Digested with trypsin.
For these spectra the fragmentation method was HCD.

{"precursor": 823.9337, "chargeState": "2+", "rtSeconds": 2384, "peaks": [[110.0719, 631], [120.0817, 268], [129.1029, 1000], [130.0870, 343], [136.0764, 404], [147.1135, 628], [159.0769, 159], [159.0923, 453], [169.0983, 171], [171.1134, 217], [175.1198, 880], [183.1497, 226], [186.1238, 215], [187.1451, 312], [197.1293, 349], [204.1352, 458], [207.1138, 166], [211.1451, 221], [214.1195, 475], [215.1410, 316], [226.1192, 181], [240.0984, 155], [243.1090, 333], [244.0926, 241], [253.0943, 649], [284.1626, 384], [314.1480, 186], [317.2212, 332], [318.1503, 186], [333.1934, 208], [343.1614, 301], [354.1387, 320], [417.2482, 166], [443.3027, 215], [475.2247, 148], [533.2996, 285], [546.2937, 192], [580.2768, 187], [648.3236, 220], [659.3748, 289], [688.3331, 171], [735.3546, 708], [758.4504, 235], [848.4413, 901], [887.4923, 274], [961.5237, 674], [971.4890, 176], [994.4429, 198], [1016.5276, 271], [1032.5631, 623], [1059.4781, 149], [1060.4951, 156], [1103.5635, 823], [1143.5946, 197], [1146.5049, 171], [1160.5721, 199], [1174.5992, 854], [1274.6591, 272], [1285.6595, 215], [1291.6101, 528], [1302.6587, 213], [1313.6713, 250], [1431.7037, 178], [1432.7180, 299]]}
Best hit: LTSANQAILSDSELGK
ID confidence: very strong, 99%
Calculated mass: 1645.8523 Da | Error: +0.3 ppm | Explained intensity: 39% | Order not fixed by the main ion series: L1-T2, S3-A4, N5-Q6, S12-E13
Identified fragments:
y1-H2O	129.1029
y1-NH3	130.0870
y1	147.1135
y2-H2O	186.1238
a2	187.1451
b2-H2O	197.1293
y2	204.1352
b2	215.1410
b3-H2O	284.1626
internal ANQ	314.1480
y3	317.2212
y5	533.2996
y6	648.3236
y7	735.3546
y8	848.4413
y9	961.5237
y10	1032.5631
y11-NH3	1143.5946
y12	1274.6591